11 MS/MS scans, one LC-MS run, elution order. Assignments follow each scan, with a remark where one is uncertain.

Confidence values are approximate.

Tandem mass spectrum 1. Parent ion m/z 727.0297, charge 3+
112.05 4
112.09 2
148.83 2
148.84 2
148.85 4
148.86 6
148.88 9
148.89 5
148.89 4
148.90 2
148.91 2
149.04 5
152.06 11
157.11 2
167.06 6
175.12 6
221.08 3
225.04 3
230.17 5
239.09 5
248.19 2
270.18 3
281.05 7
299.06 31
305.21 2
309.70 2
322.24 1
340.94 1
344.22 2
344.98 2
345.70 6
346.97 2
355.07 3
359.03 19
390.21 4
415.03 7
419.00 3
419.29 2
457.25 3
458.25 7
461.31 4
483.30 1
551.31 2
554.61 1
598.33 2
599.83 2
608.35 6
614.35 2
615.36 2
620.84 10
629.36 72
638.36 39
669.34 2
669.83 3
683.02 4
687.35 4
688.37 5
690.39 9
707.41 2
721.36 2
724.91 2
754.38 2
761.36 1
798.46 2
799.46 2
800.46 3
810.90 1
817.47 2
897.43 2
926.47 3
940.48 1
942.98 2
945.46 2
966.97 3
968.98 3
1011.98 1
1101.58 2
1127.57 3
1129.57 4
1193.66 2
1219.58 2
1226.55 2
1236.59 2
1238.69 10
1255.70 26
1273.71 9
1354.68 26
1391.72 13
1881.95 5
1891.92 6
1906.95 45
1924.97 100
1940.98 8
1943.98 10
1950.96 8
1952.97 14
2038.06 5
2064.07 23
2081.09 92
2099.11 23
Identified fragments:
ion	m/z
y1	175.12
y3	390.21
y6	761.36
y7	1193.66
b1	461.31
b3	690.39
b3²⁺	345.70
y1-H2O	157.11
y9-H3PO4	1391.72
y11-H3PO4²⁺	810.90
b7-H3PO4²⁺	724.91
precursor-NH3³⁺	721.36
immonium R-NH3	112.09
intact tag	305.21
Possible sequences:
* [+304.2071]-RNDS[+79.9663]EK[+304.2071]QNENTR, fairly confident

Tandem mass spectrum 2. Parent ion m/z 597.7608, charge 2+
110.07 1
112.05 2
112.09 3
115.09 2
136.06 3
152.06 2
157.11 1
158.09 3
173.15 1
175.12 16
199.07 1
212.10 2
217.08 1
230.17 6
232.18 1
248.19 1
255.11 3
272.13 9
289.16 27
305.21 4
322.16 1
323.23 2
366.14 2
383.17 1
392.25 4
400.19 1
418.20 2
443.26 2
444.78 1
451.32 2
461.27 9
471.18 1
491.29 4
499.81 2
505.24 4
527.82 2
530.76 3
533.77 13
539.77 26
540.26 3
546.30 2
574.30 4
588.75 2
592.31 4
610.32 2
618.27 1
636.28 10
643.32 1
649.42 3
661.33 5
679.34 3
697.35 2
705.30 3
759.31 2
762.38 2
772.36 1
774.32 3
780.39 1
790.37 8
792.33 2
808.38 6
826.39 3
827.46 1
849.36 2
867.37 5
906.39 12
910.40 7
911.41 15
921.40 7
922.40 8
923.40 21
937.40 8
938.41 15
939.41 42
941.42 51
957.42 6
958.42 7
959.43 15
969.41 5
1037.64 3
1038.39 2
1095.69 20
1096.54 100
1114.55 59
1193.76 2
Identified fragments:
ion	m/z
y1	175.12
y2	289.16
y3	418.20
y4	505.24
y5	636.28
b1	392.25
y1-H2O	157.11
y1-NH3	158.09
y2-NH3	272.13
y3-H2O	400.19
y5-H2O	618.27
y6-H3PO4	705.30
b2-H3PO4	461.27
b3-H3PO4	592.31
b4-H3PO4	679.34
b4-H2O	759.31
b5-H3PO4	808.38
precursor-H2O²⁺	588.75
immonium R-NH3	112.09
intact tag	305.21
Possible sequences:
* [+304.2071]-SS[+79.9663]MSENR, confident

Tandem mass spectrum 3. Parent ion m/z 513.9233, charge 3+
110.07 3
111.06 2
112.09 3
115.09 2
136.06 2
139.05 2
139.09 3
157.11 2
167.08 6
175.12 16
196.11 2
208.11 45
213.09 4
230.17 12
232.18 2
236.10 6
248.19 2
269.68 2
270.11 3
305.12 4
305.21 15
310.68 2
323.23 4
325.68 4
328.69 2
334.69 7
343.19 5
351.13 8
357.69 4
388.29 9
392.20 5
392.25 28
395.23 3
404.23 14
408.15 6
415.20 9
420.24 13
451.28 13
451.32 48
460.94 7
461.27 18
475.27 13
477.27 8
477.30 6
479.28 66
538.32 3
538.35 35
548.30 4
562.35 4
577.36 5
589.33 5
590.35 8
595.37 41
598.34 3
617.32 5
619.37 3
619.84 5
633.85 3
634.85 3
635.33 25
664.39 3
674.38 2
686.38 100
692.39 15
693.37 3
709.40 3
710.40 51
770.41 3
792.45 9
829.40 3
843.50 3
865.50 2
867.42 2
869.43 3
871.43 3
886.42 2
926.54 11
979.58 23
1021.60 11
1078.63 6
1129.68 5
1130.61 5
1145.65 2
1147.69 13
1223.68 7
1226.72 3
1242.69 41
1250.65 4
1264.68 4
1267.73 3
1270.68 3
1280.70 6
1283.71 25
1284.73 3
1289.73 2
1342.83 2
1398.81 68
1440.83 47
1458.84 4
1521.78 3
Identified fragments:
ion	m/z
y1	451.32
y2	538.35
y2²⁺	269.68
y3	595.37
y4	710.40
y5²⁺	404.23
b1	392.25
b2	479.28
y3-H2O	577.36
y4-H2O	692.39
y4-NH3	693.37
y5-H2O²⁺	395.23
b2-H2O	461.27
b3-H2O	548.30
b4-H3PO4	635.33
a2	451.28
a3	538.32
int PDG	270.11
intact tag	305.21
Possible sequences:
* [+304.2071]-SSSS[+79.9663]PDGSK[+304.2071], fairly confident
* [+304.2071]-SSS[+79.9663]SPDGSK[+304.2071], doubtful

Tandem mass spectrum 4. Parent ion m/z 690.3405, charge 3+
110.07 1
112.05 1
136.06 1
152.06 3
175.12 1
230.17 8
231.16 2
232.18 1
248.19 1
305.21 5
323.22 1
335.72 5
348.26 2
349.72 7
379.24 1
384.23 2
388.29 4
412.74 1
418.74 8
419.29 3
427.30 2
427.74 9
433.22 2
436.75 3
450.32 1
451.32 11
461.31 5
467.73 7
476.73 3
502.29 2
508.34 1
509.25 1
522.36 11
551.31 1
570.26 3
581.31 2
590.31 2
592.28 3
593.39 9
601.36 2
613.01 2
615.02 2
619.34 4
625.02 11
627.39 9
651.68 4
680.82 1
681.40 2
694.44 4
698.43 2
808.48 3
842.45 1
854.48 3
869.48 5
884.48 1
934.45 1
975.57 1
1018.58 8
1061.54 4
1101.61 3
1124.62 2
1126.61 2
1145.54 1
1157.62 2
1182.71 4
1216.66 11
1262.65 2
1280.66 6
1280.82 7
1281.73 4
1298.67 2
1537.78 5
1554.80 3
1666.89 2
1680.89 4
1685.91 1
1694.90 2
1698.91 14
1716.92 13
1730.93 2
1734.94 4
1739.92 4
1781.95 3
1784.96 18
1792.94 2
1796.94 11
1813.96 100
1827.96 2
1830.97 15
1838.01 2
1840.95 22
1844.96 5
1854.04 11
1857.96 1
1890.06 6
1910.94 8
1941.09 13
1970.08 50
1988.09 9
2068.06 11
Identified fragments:
ion	m/z
y1	451.32
y2	522.36
y3	593.39
y4	694.44
y5	808.48
b1	461.31
b1²⁺	231.16
b3-H3PO4	627.39
b4-H3PO4	698.43
b4-H3PO4²⁺	349.72
b5-H3PO4²⁺	433.22
b6-H3PO4²⁺	476.73
intact tag	305.21
Possible sequences:
* [+304.2071]-RPS[+79.9663]AS[+79.9663]SPNNTAAK[+304.2071], leaning
* [+304.2071]-RPS[+79.9663]ASS[+79.9663]PNNTAAK[+304.2071], doubtful

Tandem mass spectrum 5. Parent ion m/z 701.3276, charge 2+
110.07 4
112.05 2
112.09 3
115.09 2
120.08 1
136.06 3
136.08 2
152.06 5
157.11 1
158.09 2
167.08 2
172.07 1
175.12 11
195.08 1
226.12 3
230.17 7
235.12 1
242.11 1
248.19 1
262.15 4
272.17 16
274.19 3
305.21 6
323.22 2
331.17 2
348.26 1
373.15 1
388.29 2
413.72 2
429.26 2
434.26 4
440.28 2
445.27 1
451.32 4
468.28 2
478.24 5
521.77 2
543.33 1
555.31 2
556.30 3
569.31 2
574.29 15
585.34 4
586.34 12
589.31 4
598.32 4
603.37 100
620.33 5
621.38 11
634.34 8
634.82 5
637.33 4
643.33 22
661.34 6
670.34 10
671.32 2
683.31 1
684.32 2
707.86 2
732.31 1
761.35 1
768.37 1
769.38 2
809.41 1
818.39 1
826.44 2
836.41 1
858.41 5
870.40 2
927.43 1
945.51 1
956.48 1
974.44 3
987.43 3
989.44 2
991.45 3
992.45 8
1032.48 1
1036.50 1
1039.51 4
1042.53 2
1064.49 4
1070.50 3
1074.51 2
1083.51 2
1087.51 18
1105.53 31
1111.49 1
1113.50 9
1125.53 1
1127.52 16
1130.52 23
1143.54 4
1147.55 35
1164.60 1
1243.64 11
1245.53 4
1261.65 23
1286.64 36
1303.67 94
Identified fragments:
ion	m/z
y1	175.12
y2	262.15
y5	732.31
b1	468.28
b2	555.31
b3	670.34
b4	826.44
b4²⁺	413.72
y1-H2O	157.11
y1-NH3	158.09
y3-H3PO4	331.17
y4-H3PO4	478.24
y5-H3PO4	634.34
y7-H3PO4	836.41
b4-NH3	809.41
b5-NH3	956.48
b6-H3PO4	1042.53
b6-H3PO4²⁺	521.77
a1	440.28
immonium R-NH3	112.09
immonium F	120.08
immonium Y	136.08
intact tag	305.21
Possible sequences:
* [+304.2071]-YSDRFS[+79.9663]SR, fairly confident

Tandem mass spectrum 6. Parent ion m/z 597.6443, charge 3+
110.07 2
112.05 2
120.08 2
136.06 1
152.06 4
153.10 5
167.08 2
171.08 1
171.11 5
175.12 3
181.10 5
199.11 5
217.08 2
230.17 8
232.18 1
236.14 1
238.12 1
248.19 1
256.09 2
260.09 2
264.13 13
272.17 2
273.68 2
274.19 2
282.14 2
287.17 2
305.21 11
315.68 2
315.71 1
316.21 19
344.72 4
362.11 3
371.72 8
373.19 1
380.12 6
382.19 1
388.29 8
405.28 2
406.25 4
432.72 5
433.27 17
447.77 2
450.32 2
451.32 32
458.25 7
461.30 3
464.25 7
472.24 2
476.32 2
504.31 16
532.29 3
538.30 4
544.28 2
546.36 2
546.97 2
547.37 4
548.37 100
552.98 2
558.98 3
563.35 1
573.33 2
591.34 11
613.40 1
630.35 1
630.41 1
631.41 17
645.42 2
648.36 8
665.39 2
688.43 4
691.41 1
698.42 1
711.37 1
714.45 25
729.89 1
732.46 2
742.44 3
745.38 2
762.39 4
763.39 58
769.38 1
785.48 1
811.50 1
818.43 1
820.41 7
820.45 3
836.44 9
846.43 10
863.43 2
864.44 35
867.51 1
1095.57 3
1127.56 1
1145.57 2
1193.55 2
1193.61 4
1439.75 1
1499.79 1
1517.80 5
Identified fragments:
ion	m/z
y1	451.32
y2	548.37
y5²⁺	464.25
b1	433.27
b2	504.31
b3	591.34
b4	648.36
b5	763.39
b6	864.44
y3-H3PO4	631.41
y3-H2O	711.37
y3-H3PO4²⁺	316.21
y4-H3PO4	732.46
b3-H2O	573.33
b4-H2O	630.35
b5-H2O	745.38
b6-H2O	846.43
b9-H3PO4	1145.57
a1	405.28
a2	476.32
a3	563.35
a6	836.44
int TP-CO	171.11
int TP-H2O	181.10
int TP	199.11
int DT	217.08
int SGD	260.09
int PTT[+79.9663]-H2O	362.11
int PTT[+79.9663]	380.12
intact tag	305.21
Possible sequences:
* [+304.2071]-QASGDTPTT[+79.9663]PK[+304.2071], confident

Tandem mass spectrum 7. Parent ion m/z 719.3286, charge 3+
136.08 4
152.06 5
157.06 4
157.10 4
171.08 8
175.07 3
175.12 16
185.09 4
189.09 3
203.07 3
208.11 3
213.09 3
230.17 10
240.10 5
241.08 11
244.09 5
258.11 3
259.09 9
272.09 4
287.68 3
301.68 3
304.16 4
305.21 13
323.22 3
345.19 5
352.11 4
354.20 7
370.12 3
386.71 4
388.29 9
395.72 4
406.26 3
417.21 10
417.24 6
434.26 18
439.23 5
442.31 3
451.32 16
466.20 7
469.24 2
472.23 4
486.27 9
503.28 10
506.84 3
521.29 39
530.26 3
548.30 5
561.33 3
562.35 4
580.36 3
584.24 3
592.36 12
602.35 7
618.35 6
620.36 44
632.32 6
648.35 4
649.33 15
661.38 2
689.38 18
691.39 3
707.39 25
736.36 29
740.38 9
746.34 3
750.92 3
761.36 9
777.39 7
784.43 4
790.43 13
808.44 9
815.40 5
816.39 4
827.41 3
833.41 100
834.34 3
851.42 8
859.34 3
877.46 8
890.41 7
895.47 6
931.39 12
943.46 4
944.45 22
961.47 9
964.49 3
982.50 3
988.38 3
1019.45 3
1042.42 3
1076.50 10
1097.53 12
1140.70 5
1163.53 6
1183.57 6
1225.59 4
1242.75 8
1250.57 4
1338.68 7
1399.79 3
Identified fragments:
ion	m/z
y1	175.12
y2	304.16
y3	417.24
y4	584.24
y6	834.34
y7	931.39
y7²⁺	466.20
b1	434.26
b2	521.29
b3	620.36
b4	707.39
b5	808.44
b6	895.47
b7	982.50
b8	1097.53
b9	1225.59
y4-H3PO4	486.27
y5-H3PO4	649.33
y6-H3PO4	736.36
y7-H3PO4	833.41
y7-H3PO4²⁺	417.21
y8-H3PO4	961.47
y8-NH3	1042.42
y9-H3PO4	1076.50
y10-H3PO4	1163.53
y11-H3PO4	1250.57
b2-H2O	503.28
b3-H2O	602.35
b4-H2O	689.38
b5-H2O	790.43
b6-H2O	877.46
b7-H2O	964.49
a1	406.26
a3	592.36
int SS-H2O	157.06
int PS-CO	157.10
int ST-H2O	171.08
int SS	175.07
int PS	185.09
int ST	189.09
int SD	203.07
int DQ	244.09
immonium Y	136.08
intact tag	305.21
Possible sequences:
* [+304.2071]-ESVSTSSDQPSYS[+79.9663]LER, confident

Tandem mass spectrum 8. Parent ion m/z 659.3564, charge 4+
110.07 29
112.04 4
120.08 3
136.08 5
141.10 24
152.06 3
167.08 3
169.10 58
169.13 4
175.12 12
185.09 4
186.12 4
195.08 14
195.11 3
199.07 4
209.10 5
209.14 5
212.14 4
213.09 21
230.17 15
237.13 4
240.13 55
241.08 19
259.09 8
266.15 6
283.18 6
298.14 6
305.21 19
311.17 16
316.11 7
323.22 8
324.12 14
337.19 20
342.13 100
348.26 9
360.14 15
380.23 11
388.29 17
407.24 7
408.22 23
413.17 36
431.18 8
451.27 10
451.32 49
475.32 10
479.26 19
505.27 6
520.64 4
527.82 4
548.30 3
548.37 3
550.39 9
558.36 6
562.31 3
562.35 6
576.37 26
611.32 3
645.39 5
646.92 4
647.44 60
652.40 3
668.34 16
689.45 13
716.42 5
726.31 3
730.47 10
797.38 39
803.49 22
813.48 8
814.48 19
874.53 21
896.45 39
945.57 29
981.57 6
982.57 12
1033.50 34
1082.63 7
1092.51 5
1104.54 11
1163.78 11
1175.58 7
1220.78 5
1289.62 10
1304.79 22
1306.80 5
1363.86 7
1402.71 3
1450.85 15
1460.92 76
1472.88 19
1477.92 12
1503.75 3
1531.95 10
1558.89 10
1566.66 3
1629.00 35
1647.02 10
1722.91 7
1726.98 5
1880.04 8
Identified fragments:
ion	m/z
y1	451.32
y2	550.39
y3	647.44
b2	259.09
b3	360.14
b4	431.18
y4-H3PO4	730.47
b2-H2O	241.08
b3-H2O	342.13
b4-H2O	413.17
int APA	240.13
int PAP	266.15
int PAE	298.14
int APAA	311.17
int PAAP	337.19
int PAAPA	408.22
int PAAPAA	479.26
intact tag	305.21
Possible sequences:
* [+42.0106]-SETAPAAPAAPAPAEK[+304.2071]T[+79.9663]PVK[+304.2071], fairly confident

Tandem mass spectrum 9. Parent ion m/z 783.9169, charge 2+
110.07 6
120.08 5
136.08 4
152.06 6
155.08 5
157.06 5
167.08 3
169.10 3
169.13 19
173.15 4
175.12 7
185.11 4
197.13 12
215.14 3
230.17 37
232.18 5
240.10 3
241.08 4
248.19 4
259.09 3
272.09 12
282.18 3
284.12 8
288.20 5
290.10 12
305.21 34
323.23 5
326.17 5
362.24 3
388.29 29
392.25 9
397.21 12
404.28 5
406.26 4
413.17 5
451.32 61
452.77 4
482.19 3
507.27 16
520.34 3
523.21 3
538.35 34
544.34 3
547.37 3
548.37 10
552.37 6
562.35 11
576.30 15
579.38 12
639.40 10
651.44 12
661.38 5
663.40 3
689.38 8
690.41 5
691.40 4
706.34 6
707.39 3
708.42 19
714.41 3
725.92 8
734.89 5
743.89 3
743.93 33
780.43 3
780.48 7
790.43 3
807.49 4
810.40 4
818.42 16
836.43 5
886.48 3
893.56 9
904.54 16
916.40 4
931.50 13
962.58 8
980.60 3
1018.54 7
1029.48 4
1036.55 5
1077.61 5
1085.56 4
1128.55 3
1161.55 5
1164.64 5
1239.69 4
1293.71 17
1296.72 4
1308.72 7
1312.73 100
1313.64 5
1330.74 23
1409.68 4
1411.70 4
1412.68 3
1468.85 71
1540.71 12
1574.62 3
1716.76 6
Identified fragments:
ion	m/z
y1	451.32
y2	538.35
y3	651.44
y4	780.48
y5	893.56
b1	392.25
b2	507.27
b5	916.40
b6	1029.48
y2-H2O	520.34
y6-H3PO4	962.58
y7-H3PO4	1077.61
b3-H3PO4	576.30
b4-H3PO4	689.38
b5-H3PO4	818.42
b6-H3PO4	931.50
b7-H3PO4	1018.54
int S[+79.9663]LEI	523.21
intact tag	305.21
Possible sequences:
* [+304.2071]-SDS[+79.9663]LEISK[+304.2071], confident

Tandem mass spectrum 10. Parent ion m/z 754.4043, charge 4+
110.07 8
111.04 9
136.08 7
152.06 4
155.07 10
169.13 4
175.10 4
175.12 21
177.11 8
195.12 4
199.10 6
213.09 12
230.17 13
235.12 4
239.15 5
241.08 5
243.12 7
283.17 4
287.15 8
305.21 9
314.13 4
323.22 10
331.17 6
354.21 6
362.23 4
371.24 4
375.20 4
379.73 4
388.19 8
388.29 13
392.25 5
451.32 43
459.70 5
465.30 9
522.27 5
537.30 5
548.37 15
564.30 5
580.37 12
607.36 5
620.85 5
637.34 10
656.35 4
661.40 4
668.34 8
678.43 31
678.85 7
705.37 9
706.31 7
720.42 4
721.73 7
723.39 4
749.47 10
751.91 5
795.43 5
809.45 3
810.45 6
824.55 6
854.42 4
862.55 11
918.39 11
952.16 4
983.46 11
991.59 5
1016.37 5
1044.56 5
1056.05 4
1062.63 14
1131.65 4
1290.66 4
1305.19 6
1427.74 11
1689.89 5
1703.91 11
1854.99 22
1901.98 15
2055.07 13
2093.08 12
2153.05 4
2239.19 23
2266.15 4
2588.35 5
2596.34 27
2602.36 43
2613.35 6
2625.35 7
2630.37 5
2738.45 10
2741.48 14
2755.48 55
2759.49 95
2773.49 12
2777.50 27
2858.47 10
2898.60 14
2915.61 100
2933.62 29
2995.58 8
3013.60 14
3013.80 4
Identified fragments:
ion	m/z
y1	175.12
y3	371.24
y6	678.43
y7	749.47
y8	862.55
y9	991.59
y10	1062.63
b1	392.25
b2	824.55
b5²⁺	607.36
b13	2153.05
b14	2266.15
y3-NH3	354.21
y6-NH3	661.40
y11-H3PO4	1131.65
y16-H3PO4	1703.91
y19-H3PO4	2093.08
b11-H3PO4	1854.99
b13-H3PO4	2055.07
b15-H3PO4	2239.19
immonium Y	136.08
intact tag	305.21
Possible sequences:
* [+304.2071]-SK[+304.2071]PYESSQRNS[+79.9663]AEIAPPLPVR, tentative
* [+304.2071]-SK[+304.2071]PYES[+79.9663]SQRNSAEIAPPLPVR, doubtful
* [+304.2071]-SK[+304.2071]PYESS[+79.9663]QRNSAEIAPPLPVR, doubtful

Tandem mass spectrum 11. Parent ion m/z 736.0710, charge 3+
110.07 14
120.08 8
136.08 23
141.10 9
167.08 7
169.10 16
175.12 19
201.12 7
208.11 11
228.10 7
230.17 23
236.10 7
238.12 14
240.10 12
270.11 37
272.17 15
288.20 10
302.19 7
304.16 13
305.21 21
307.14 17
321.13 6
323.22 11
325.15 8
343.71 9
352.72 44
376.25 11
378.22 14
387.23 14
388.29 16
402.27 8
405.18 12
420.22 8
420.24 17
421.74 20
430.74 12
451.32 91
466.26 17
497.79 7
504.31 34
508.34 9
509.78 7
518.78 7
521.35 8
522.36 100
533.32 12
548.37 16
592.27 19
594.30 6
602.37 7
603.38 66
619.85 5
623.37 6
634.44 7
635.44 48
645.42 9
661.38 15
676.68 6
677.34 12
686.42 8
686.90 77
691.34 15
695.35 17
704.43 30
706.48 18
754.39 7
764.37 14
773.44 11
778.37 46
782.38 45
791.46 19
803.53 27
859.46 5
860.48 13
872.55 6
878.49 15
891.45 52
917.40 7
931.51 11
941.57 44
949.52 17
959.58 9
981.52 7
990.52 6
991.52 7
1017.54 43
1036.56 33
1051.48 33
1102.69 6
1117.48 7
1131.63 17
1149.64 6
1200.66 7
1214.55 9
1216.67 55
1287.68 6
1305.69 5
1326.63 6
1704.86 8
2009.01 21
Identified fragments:
ion	m/z
y1	451.32
y2	522.36
y3	635.44
y4	706.48
y5	803.53
y5²⁺	402.27
b1	376.25
b3	504.31
b4	603.38
b5	704.43
b6	791.46
b7	878.49
b8	949.52
b9	1036.56
b10	1149.64
y6-H3PO4	872.55
y7-H3PO4	959.58
b5-H2O	686.42
b6-H2O	773.44
b7-H2O	860.48
b8-H2O	931.51
b10-H2O	1131.63
b12-H3PO4	1305.69
intact tag	305.21
Possible sequences:
* [+304.2071]-AGAVTSSASLSS[+79.9663]PALAK[+304.2071], fairly confident
* [+304.2071]-AGAVTSSASLS[+79.9663]SPALAK[+304.2071], doubtful

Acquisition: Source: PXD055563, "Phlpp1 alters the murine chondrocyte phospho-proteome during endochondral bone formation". In terms of species, the sample is from Mus musculus. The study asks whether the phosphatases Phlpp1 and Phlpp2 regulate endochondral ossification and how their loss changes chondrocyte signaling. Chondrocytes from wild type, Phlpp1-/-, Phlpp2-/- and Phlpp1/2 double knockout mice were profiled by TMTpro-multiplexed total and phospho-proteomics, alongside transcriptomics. Experimental condition: material: chondrocytes; extract: phosphopeptide enriched (Fe-NTA); fraction: 04. Proteins were subjected to digestion with trypsin. Measured on Orbitrap Fusion Lumos.